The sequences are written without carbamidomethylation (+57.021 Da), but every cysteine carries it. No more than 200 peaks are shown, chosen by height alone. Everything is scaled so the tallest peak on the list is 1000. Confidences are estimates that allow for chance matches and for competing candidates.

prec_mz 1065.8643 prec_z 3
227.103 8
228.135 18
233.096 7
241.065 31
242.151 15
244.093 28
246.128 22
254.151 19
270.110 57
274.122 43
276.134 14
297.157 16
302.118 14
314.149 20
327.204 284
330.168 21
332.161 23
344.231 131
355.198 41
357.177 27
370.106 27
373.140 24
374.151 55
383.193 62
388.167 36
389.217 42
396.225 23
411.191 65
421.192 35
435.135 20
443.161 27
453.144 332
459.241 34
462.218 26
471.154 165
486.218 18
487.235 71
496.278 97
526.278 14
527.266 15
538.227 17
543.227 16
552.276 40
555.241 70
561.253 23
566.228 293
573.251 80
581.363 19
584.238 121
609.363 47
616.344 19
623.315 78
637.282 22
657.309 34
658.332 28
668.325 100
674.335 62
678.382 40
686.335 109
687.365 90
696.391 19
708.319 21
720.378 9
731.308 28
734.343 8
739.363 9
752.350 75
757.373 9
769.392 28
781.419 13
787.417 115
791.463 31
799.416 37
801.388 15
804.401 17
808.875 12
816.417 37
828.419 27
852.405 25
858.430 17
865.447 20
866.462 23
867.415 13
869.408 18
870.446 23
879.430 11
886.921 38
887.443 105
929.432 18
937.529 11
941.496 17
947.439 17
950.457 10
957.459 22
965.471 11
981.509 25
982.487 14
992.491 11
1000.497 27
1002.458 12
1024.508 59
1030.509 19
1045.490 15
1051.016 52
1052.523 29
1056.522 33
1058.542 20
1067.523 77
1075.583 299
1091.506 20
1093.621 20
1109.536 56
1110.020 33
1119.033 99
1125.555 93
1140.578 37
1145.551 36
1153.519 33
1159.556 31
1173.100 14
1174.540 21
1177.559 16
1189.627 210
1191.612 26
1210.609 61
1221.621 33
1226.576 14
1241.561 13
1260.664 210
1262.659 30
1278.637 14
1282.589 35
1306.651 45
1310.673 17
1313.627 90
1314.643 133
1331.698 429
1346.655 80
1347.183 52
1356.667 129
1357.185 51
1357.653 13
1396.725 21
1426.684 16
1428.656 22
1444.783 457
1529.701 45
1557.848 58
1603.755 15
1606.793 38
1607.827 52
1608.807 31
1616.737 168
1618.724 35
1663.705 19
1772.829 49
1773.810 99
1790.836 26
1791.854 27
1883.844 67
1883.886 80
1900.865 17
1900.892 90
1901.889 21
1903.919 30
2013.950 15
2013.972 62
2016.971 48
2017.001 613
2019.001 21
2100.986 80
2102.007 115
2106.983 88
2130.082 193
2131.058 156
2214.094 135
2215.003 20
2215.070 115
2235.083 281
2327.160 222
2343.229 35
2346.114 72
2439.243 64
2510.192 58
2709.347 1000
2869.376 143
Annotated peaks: y5 = 616.34 | y6 +A = 687.37 | y7 +E = 816.42 | y8 +A = 887.44 | y9 +H = 1024.51 | y10 +T = 1125.56 | y12 +GM = 1313.63 | y12^2 = 657.31 | y13 +D = 1428.66 | y14 +T = 1529.70 | y15 +S = 1616.74 | y15^2 = 808.88 | y17 +GV = 1772.83 | y17^2 = 886.92 | y18 +Q = 1900.89 | y19 +I = 2013.97 | y20 +S = 2100.99 | y20^2 = 1051.02 | y21 +L = 2214.09 | y22 +I = 2327.16 | y25^2 +GDI = 1306.65 | y26 +P = 2709.35 | y27 +C = 2869.38 | b3 +VNL = 327.20 | b4 +C = 487.24 | b8 = 869.41 | b9 +I = 982.49 | y8-17 = 870.45 | y18-17 = 1883.84 | y26-17^2 = 1346.66 | y27-17^2 = 1426.68 | b8-17 = 852.41 | b9-17 = 965.47 | a4 = 459.24 | int PGD = 270.11 | int PGDI = 383.19 | int NLC = 388.17 | int PGDII = 496.28 | int PGDIIL = 609.36 | y18 M+1 = 1901.89 | y20 M+1 = 2102.01
Plausible peptides:
1. VNLCPGDIILSIQGVSTDGMTHAEAQNNIK (firm, 99%)
Formula: C134H223N39O47S2
Mass error: +0.3 ppm
Cleavages seen: 19 of 29
Source protein: PDZ and LIM domain protein 3 (pdlim3b, A0A8M2B416)
Protein's organism: Danio rerio
Measured neutral mass: 3194.571 Da
Stretches of unproven order: V1-L3, G6-I8, G14-V15, G19-M20, Q26-K30

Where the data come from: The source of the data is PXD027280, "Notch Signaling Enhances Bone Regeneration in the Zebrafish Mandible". Sample organism: Danio rerio. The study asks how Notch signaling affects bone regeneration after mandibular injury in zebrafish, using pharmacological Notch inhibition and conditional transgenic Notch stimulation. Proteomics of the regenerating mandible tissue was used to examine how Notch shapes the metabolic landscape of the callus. The sample: material: regenerating mandible tissue. Digestion enzyme: trypsin. MS instrument: Q Exactive HF. Note that fragments of known charge are reported as if singly charged.